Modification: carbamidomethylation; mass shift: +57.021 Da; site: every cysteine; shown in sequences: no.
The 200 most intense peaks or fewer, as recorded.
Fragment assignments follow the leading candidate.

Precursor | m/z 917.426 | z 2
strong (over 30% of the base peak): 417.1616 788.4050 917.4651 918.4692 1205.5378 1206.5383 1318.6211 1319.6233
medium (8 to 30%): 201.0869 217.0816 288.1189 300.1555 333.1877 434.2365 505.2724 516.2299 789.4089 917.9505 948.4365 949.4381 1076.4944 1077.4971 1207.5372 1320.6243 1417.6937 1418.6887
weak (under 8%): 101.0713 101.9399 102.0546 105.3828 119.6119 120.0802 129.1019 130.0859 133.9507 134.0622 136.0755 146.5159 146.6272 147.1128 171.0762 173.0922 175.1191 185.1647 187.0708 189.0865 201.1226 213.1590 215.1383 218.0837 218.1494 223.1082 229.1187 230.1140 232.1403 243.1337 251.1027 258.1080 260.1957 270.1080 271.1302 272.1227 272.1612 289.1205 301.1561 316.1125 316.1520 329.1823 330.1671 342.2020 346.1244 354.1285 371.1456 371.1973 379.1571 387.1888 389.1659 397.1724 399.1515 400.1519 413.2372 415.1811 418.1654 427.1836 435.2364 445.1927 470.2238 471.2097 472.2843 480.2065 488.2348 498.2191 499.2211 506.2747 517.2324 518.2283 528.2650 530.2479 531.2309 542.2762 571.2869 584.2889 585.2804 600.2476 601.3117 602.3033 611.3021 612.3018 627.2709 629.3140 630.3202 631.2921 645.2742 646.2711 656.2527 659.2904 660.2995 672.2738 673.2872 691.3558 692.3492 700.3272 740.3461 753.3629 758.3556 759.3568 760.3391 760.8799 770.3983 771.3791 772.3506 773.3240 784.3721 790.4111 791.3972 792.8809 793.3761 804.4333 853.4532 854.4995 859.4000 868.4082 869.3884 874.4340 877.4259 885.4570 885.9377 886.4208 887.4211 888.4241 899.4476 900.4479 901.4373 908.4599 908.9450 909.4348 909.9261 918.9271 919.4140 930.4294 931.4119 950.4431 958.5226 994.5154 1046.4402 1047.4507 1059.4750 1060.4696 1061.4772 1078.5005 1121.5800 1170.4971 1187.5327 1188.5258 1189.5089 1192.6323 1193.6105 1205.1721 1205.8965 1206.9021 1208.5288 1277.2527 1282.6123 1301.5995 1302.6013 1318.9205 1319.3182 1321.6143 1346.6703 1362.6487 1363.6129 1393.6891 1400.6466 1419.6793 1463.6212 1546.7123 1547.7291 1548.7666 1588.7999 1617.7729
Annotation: 101.0713: Imm-Q | 102.0546: Imm-E | 173.0922: AT internal | 175.1191: y(1) | 185.1647: VI-CO internal | 187.0708: DA internal | 189.0865: a(2) | 201.0869: AE internal | 201.1226: EV-CO internal | 213.1590: VI internal | 215.1383: IE-CO internal | 217.0816: b(2) | 218.0837: b(2) M+1 | 229.1187: EV internal | 230.1140: EQ-CO internal | 232.1403: y(2) | 243.1337: IE internal | 258.1080: EQ internal | 270.1080: b(3)-H2O | 288.1189: b(3) | 289.1205: b(3) M+1 | 300.1555: AEV internal | 301.1561: AEV internal M+1 | 316.1125: DAE internal | 333.1877: y(3) | 342.2020: EVI internal | 389.1659: a(4) | 399.1515: b(4)-H2O | 400.1519: b(4)-H2O M+1 | 413.2372: AEVI internal | 415.1811: DAEV internal | 417.1616: b(4) | 418.1654: b(4) M+1 | 434.2365: y(4) | 435.2364: y(4) M+1 | 488.2348: a(5) | 498.2191: b(5)-H2O | 499.2211: b(5)-H2O M+1 | 505.2724: y(5) | 506.2747: y(5) M+1 | 516.2299: b(5) | 517.2324: b(5) M+1 | 611.3021: b(6)-H2O | 612.3018: b(6)-H2O M+1 | 629.3140: b(6) | 630.3202: b(6) M+1 | 691.3558: y(6) | 740.3461: b(7)-H2O | 758.3556: b(7) | 759.3568: b(7) M+1 | 770.3983: y(7)-H2O | 771.3791: y(7)-NH3 | 788.4050: y(7) | 789.4089: y(7) M+1 | 790.4111: y(7) M+2 | 868.4082: b(8)-H2O | 869.3884: b(8)-NH3 | 886.4208: b(8) | 887.4211: b(8) M+1 | 888.4241: b(8) M+2 | 930.4294: y(8)-H2O | 931.4119: y(8)-NH3 | 948.4365: y(8) | 949.4381: y(8) M+1 | 950.4431: y(8) M+2 | 1046.4402: b(9) | 1047.4507: b(9) M+1 | 1059.4750: y(9)-NH3 | 1060.4696: y(9)-NH3 M+1 | 1061.4772: y(9)-NH3 M+2 | 1076.4944: y(9) | 1077.4971: y(9) M+1 | 1078.5005: y(9) M+2 | 1187.5327: y(10)-H2O | 1188.5258: y(10)-H2O M+1 | 1205.5378: y(10) | 1206.5383: y(10) M+1 | 1207.5372: y(10) M+2 | 1301.5995: y(11)-NH3 | 1302.6013: y(11)-NH3 M+1 | 1318.6211: y(11) | 1319.6233: y(11) M+1 | 1320.6243: y(11) M+2 | 1417.6937: y(12) | 1418.6887: y(12) M+1 | 1617.7729: y(14)
Plausible peptides:
1. TDAEVIEQCPWATTGR (firm)
PTMs: only the fixed ones
Chemical formula: C77H120N22O28S
Calculated mass: 1832.8363 Da
Backbone bonds with an ion: 14 of 15
Observed mass: 1832.837 Da
Stretches of unproven order: T1-D2

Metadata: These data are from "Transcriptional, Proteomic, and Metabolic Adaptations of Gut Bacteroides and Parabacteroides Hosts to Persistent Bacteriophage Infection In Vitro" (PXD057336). Protease: trypsin. Run on Orbitrap Exploris 480, fragmented with HCD.